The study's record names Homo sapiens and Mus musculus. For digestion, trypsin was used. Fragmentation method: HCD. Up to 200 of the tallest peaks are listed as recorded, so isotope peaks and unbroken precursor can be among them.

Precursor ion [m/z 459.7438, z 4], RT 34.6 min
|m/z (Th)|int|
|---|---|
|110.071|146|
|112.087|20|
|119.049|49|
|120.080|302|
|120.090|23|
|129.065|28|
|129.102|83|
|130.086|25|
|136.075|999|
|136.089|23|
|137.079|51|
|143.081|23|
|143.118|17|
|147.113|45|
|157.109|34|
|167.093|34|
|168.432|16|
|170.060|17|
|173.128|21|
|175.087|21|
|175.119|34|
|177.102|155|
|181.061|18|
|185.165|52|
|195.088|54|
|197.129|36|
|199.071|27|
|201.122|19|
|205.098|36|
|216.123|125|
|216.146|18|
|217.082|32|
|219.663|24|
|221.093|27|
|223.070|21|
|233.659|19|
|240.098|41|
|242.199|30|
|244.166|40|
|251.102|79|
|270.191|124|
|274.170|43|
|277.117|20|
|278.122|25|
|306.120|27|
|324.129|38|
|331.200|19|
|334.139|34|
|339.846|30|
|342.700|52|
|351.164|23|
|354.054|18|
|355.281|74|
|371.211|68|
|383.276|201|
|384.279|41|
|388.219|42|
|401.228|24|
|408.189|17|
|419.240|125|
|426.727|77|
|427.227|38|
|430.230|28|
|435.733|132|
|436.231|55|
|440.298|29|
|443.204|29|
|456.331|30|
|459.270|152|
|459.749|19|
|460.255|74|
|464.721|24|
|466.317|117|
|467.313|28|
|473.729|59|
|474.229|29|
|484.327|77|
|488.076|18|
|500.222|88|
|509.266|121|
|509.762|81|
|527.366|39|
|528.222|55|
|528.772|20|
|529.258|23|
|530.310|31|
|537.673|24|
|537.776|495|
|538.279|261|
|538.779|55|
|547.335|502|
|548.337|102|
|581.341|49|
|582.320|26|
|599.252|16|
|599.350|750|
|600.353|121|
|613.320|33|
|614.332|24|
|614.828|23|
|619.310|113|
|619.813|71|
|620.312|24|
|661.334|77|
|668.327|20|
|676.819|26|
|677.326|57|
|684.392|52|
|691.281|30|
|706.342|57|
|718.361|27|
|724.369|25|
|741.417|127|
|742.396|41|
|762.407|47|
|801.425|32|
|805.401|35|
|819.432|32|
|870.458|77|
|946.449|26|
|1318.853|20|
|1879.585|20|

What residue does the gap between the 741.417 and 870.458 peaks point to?
The separation is 129.041, consistent with glutamate (E) at residue mass 129.043.

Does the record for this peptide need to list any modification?
No, none to report.

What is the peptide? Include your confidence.
RILTDYGFEGHPFRK
Assignment confidence: 0.99
Lower-ranked matches: none in contention

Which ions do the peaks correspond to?
| m/z | ion |
|---|---|
| 147.113 | y1 |
| 547.335 | y4 |
| 274.170 | y4(2+) |
| 684.392 | y5 |
| 342.700 | y5(2+) |
| 741.417 | y6 |
| 371.211 | y6(2+) |
| 870.458 | y7 |
| 435.733 | y7(2+) |
| 509.266 | y8(2+) |
| 339.846 | y8(3+) |
| 537.776 | y9(2+) |
| 619.310 | y10(2+) |
| 676.819 | y11(2+) |
| 270.191 | b2 |
| 383.276 | b3 |
| 484.327 | b4 |
| 599.350 | b5 |
| 762.407 | b6 |
| 819.432 | b7 |
| 129.102 | y1-18 |
| 130.086 | y1-17 |
| 530.310 | y4-17 |
| 426.727 | y7-18(2+) |
| 528.772 | y9-18(2+) |
| 529.258 | y9-17(2+) |
| 466.317 | b4-18 |
| 233.659 | b4-18(2+) |
| 581.341 | b5-18 |
| 582.320 | b5-17 |
| 801.425 | b7-18 |
| 242.199 | a2 |
| 355.281 | a3 |
| 456.331 | a4 |
| 167.093 | int(GH-28) |
| 177.102 | int(GF-28) |
| 195.088 | int(GH) |
| 199.071 | int(TD-18) |
| 205.098 | int(GF) |
| 217.082 | int(TD) |
| 221.093 | int(YG) |
| 277.117 | int(FE) |
| 306.120 | int(EGH-18) |
| 324.129 | int(EGH) |
| 334.139 | int(GFE) |
| 401.228 | int(PFR) |
| 110.071 | imm. H |
| 112.087 | imm. R-17 |
| 120.080 | imm. F |
| 136.075 | imm. Y |
| 137.079 | imm. Y 13C |
| 384.279 | b3 13C |
| 427.227 | y7-18(2+) 13C |
| 436.231 | y7(2+) 13C |
| 538.279 | y9(2+) 13C |
| 538.779 | y9(2+) 13C2 |
| 548.337 | y4 13C |
| 600.353 | b5 13C |
| 619.813 | y10(2+) 13C |
| 620.312 | y10(2+) 13C2 |

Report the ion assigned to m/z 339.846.
m/z 339.846 corresponds to y8(3+), i.e. the last 8 residues (FEGHPFRK), charge 3+.

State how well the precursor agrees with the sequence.
The calculated m/z is 459.7442, so the error is -1.0 ppm.

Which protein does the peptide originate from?
NADH dehydrogenase [ubiquinone] iron-sulfur protein 3, mitochondrial (NDUFS3, O75489, Homo sapiens), residues 186 to 200; the same sequence is also encoded elsewhere (other genes: 1).